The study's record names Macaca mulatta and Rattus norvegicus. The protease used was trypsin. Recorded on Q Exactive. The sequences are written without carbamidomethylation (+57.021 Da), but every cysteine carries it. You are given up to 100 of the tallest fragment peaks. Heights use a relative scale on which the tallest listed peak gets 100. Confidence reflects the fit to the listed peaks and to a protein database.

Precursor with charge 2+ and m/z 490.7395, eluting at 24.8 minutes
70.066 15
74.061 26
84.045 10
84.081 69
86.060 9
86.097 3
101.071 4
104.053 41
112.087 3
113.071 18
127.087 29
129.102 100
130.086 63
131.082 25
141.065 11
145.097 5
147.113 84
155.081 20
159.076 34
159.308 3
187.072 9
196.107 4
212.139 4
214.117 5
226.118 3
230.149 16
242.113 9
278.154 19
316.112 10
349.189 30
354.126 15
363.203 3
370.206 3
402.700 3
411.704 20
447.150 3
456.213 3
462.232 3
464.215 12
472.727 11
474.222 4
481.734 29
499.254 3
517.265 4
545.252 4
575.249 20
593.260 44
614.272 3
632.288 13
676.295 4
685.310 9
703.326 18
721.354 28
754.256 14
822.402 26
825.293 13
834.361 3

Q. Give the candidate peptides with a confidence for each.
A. {"GTTKEDAMK": 0.99}

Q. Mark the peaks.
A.
ion	m/z
Imm-T	74.061
Imm-E-18	84.045
Imm-K-17	84.081
Imm-M	104.053
y1-18	129.102
y1-17	130.086
a2	131.082
b2-18	141.065
y1	147.113
b2	159.076
DA internal	187.072
TK-18 internal	212.139
TK internal	230.149
b3-18	242.113
y2	278.154
EDA internal	316.112
y3	349.189
b4-18	370.206
y7-18^2+	402.700
y7^2+	411.704
y8^2+	462.232
y4	464.215
TKED internal	474.222
p-18^2+	481.734
b5-18	499.254
b5	517.265
y5-18	575.249
y5	593.260
b6-18	614.272
b6	632.288
b7-18	685.310
b7	703.326
y6	721.354
y7	822.402
b8	834.361

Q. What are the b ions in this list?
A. b2, b5, b6, b7 and b8.